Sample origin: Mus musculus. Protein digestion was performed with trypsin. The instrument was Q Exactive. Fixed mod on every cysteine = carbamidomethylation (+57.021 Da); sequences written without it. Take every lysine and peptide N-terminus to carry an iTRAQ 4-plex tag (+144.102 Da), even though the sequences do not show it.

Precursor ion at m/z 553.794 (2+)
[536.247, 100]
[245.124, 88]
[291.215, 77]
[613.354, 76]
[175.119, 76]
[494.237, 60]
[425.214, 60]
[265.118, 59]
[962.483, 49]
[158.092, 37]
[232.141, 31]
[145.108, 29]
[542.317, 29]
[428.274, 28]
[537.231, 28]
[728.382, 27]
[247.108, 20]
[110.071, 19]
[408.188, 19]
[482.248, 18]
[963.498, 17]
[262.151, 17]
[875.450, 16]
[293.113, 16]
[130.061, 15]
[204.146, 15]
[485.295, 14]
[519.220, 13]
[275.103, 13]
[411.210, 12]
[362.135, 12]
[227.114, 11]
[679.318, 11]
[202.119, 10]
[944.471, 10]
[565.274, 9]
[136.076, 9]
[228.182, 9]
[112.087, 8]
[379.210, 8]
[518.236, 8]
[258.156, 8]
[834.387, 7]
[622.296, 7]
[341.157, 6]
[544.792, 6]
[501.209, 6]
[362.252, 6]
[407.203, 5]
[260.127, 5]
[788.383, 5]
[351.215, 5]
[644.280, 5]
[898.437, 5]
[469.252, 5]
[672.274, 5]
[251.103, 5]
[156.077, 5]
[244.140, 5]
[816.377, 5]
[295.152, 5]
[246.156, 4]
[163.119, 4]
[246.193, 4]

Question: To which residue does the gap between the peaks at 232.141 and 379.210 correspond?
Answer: Gap of 147.069 observed, consistent with residue mass 147.068 for phenylalanine (F).

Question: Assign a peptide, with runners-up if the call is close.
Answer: SFN[Deamidated]AGGHK
Chance of being right: 99%

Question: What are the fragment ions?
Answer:
ion	m/z
immonium H	110.07
intact tag	145.11
a1	204.15
b1	232.14
y1	291.22
a2	351.22
b2	379.21
y2	428.27
y3	485.30
b3	494.24
y4	542.32
parent-H2O²⁺	544.79
b4	565.27
y5	613.35
b5	622.30
b6	679.32
y6	728.38
a7	788.38
b7	816.38
y7	875.45

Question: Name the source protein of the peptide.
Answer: Non-selective voltage-gated ion channel VDAC2 (Vdac2, Q60930), residues 279 to 286.

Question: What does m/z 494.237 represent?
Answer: For m/z 494.237, the assignment is b3: the first 3 residues (SFN), charge 1+.

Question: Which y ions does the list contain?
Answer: y1, y2, y3, y4, y5, y6 and y7.

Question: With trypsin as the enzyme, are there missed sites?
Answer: The peptide contains none.